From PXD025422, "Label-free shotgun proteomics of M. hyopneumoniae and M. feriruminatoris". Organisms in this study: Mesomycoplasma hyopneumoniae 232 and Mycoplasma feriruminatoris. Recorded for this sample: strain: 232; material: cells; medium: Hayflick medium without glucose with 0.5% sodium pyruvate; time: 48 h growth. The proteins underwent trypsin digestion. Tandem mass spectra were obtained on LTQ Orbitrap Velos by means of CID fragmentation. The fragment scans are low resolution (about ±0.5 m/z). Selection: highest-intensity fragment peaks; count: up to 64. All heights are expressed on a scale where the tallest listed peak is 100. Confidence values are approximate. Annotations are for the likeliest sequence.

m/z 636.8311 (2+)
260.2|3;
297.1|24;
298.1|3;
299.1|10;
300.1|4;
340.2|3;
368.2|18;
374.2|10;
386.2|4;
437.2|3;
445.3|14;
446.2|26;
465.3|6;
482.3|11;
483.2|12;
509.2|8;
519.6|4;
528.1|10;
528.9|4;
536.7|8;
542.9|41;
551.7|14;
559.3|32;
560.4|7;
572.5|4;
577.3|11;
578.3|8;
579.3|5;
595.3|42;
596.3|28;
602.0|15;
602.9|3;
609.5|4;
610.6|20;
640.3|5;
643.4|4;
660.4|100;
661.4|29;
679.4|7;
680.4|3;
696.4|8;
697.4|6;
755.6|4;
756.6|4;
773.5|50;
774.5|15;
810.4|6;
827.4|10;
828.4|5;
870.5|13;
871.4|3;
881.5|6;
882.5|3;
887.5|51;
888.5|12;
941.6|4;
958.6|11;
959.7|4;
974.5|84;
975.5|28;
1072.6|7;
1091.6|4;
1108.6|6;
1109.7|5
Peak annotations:
  660.4 y6
  887.5 y8
  773.5 y7
  595.3 b6-H2O
  559.3 y5
  661.4 y6 iso1
  297.1 b3-H2O
  368.2 b4-H2O
  774.5 y7 iso1
  445.3 y4
  870.5 y8-NH3
  483.2 b5-NH3
  888.5 y8 iso1
  482.3 b5-H2O
  958.6 y9
  374.2 y3
  696.4 b7-H2O
  1072.6 y10
  560.4 y5 iso1
  881.5 b9-H2O
  1108.6 b11-H2O
  810.4 b8-H2O
  828.4 b8
  1109.7 b11-H2O iso1
  643.4 y6-NH3
  959.7 y9 iso1
  386.2 b4
  572.5 y11++
  941.6 y9-NH3
  260.2 y2
Peptide: EANANLTNANLK, very high
Molecular formula: C52H89N17O20
Share of listed intensity explained: 56%
Bond coverage: 10 of 11
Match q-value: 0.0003
Source protein: DUF2130 domain-containing protein (mhp285, Q601B7)
Protein positions: 155-166
Protein's organism: Mesomycoplasma hyopneumoniae
Measured neutral mass: 1271.648 Da
Order not shown by the fragments: L11-K12